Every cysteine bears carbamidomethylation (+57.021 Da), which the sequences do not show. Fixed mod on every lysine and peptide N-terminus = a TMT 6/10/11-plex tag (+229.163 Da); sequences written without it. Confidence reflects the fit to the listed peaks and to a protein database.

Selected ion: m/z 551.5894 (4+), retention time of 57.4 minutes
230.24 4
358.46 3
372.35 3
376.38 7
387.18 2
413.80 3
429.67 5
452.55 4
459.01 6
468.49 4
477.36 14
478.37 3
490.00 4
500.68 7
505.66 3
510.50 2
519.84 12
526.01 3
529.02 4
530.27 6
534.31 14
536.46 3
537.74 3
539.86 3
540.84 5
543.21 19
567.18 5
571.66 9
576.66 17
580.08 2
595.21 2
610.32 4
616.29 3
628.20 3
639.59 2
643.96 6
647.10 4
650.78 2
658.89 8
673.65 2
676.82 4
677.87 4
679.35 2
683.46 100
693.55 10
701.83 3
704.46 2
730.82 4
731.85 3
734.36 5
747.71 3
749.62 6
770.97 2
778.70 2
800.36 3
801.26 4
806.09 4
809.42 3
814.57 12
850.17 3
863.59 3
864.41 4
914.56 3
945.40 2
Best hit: KGVCVRPFPGAVTK
Estimated confidence: 99%
Next best: none
PTMs: only the fixed ones; Molecular formula: C92[13C]12H174N23[15N]3O23S; Share of listed intensity explained: 17%; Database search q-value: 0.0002; Taxon: Homo sapiens; Stretches of unproven order: K1-P9
Identified fragments:
* 376.38 = y1
* 477.36 = y2
* 478.37 = y2 isotope
* 519.84 = b10+++
* 576.66 = b12+++ or y3
* 704.46 = y5
* 814.57 = b11++

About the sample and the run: Sample source (organism): Homo sapiens. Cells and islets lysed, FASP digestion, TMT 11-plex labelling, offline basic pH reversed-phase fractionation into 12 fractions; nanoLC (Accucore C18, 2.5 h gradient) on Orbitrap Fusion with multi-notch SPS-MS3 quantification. Sample details: run type: fraction series; material: hiPSC-derived pancreatic endocrine cells and adult pancreatic islets (mixed in TMT pool); extract: basic pH reversed-phase peptide fraction. Proteins were subjected to digestion with trypsin. Which instrument and fragmentation? Orbitrap Fusion and CID. Fragment m/z values are accurate only to about 0.5.